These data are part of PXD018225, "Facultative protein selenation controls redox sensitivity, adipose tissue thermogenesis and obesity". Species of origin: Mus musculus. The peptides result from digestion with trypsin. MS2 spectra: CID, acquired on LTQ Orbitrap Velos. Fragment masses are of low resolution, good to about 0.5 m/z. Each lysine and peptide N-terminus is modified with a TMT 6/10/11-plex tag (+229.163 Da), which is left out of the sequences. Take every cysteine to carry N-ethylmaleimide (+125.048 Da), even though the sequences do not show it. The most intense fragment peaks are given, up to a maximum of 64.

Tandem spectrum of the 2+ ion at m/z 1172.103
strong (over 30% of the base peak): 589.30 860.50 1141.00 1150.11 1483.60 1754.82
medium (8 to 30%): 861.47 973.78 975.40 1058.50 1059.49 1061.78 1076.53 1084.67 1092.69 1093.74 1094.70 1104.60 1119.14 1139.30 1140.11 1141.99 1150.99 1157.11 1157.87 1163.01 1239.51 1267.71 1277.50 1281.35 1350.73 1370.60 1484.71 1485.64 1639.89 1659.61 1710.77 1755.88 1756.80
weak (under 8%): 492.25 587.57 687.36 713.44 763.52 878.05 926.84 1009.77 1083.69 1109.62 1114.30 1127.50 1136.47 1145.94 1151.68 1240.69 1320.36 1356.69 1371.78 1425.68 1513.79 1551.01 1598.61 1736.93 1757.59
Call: KGTDIMYTGTLDCWR - 0.99
Modified residues: only the fixed ones
Explained intensity: 60%
Bonds covered: 10 of 14
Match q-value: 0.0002
Protein match: ADP/ATP translocase 2 (Slc25a5, P51881)
Location: 245-259
Taxon: Mus musculus
Precursor neutral mass: 2342.191 Da
Residues the ladder does not order: G2-T3, T10-L11, C13-R15
Matched peaks: 860.50: b4; 1483.60: y11; 1754.82: b12; 589.30: y3; 1484.71: y11 13C; 1267.71: b7; 1756.80: y14; 861.47: b4 13C; 1755.88: b12 13C; 1239.51: y9; 1076.53: y8; 1163.01: precursor-H2O(2+); 1104.60: b6; 973.78: b5; 1059.49: y8-NH3; 1370.60: y10; 975.40: y7; 1639.89: b11; 1058.50: y8-H2O; 1350.73: b8-H2O; 713.44: b9(2+); 1736.93: b12-H2O; 1598.61: y12; 1240.69: y9 13C; 587.57: b1; 878.05: b12(2+); 687.36: y4-NH3; 1425.68: b9; 1371.78: y10 13C